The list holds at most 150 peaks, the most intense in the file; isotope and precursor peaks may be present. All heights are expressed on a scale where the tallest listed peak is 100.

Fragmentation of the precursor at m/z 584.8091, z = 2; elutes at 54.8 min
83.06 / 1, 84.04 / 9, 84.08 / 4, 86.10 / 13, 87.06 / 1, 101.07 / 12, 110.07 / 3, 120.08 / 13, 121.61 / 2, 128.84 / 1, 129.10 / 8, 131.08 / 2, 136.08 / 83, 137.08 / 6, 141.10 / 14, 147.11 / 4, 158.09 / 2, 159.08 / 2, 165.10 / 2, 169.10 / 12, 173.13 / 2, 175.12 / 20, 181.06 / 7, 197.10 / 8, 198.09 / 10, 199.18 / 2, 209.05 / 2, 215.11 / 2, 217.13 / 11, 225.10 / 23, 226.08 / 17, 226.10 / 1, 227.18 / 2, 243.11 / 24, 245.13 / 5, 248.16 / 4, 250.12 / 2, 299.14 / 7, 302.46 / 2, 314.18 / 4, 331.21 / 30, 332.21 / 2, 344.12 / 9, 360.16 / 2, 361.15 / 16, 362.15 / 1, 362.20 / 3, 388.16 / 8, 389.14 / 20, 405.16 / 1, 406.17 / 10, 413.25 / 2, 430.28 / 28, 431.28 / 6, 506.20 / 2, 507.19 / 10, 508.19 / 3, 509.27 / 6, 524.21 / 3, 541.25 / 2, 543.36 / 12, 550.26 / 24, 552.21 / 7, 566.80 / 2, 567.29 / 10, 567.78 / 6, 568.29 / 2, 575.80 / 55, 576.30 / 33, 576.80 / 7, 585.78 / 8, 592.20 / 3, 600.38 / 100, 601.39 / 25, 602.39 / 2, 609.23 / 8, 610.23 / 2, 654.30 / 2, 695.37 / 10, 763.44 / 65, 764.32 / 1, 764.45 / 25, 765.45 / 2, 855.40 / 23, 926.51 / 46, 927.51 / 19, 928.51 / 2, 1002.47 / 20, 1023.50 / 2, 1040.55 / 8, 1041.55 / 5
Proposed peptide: QNYYGLVGVR (confidence 0.99)
Modifications: none | Chemical formula: C53H81N15O15 | Calculated monoisotopic mass: 1167.6037 Da | Precursor error: -0.0 ppm | Explained intensity: 71% | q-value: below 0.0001 | From protein: Protein disulfide-isomerase (A0A7M7G183)
Fragment annotation: [(84.04, "immonium Q-NH3"), (86.10, "immonium L/I"), (87.06, "immonium N"), (101.07, "a1"), (136.08, "immonium Y"), (137.08, "immonium Y M+1"), (158.09, "y1-NH3"), (175.12, "y1"), (215.11, "a2"), (225.10, "b2-H2O"), (226.08, "b2-NH3"), (226.10, "b2-H2O M+1"), (243.11, "b2"), (314.18, "y3-NH3"), (331.21, "y3"), (388.16, "b3-H2O"), (389.14, "b3-NH3"), (406.17, "b3"), (413.25, "y4-NH3"), (430.28, "y4"), (431.28, "y4 M+1"), (543.36, "y5"), (552.21, "b4-NH3"), (575.80, "parent-H2O²⁺"), (576.30, "parent-H2O²⁺ M+1"), (576.80, "parent-H2O²⁺ M+2"), (600.38, "y6"), (601.39, "y6 M+1"), (602.39, "y6 M+2"), (609.23, "b5-NH3"), (610.23, "b5-NH3 M+1"), (763.44, "y7"), (764.45, "y7 M+1"), (765.45, "y7 M+2"), (926.51, "y8"), (927.51, "y8 M+1"), (928.51, "y8 M+2"), (1040.55, "y9"), (1041.55, "y9 M+1")]
Further peaks fit a co-eluting peptide: APFC(+57.02)SVFNTK/2 at m/z 585.78, with y1 147.11, b2 169.10, y2 248.16, y3 362.20, y4 509.27, y6 695.37, y7 855.40, y8 1002.47

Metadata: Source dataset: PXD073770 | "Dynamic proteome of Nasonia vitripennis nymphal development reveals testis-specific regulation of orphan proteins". Species sampled: Nasonia vitripennis. The proteins underwent trypsin digestion. Instrument for these spectra: Q Exactive HF.